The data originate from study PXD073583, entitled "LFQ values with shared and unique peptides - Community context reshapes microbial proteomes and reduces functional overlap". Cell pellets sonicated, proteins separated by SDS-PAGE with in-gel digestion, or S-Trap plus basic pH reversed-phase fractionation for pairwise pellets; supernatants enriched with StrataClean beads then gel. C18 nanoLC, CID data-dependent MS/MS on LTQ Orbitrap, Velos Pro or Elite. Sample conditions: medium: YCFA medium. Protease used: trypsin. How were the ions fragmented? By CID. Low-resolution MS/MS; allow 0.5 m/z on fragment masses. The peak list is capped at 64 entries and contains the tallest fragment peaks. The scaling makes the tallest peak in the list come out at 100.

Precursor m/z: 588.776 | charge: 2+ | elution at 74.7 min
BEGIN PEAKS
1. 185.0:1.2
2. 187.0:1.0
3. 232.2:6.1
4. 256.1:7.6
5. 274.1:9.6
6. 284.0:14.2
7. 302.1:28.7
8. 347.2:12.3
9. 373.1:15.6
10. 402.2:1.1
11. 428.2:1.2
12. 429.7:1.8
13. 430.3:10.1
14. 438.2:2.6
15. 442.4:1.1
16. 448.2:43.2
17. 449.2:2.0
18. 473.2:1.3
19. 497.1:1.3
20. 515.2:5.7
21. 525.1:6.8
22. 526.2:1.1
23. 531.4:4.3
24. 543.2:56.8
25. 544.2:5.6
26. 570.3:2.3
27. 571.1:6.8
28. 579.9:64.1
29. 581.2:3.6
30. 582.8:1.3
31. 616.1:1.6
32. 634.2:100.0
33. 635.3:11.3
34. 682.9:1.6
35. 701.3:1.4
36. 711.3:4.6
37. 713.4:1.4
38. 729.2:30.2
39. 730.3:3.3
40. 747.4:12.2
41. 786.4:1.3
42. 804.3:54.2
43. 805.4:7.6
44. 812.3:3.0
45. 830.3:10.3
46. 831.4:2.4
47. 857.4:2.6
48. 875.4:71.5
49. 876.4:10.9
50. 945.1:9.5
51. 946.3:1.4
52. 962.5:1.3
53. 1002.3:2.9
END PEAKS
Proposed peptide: DWAGLWTDGR [99%]
Modified residues: none; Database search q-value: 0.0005; Species: Butyrivibrio fibrisolvens
Labelled peaks: 232.2 is y2, 347.2 is y3, 448.2 is y4, 634.2 is y5, 747.4 is y6, 804.3 is y7, 875.4 is y8, 438.2 is y8^2, 531.4 is y9^2, 302.1 is b2, 373.1 is b3, 543.2 is b5, 729.2 is b6, 830.3 is b7, 1002.3 is b9, 857.4 is y8-H2O, 284.0 is b2-H2O, 525.1 is b5-H2O, 711.3 is b6-H2O, 812.3 is b7-H2O, 274.1 is a2, 515.2 is a5, 430.3 is b4 or y4-H2O, 579.9 is parent-H2O^2, 449.2 is y4 isotope, 526.2 is b5-H2O isotope, 544.2 is b5 isotope, 635.3 is y5 isotope, 805.4 is y7 isotope, 831.4 is b7 isotope, 876.4 is y8 isotope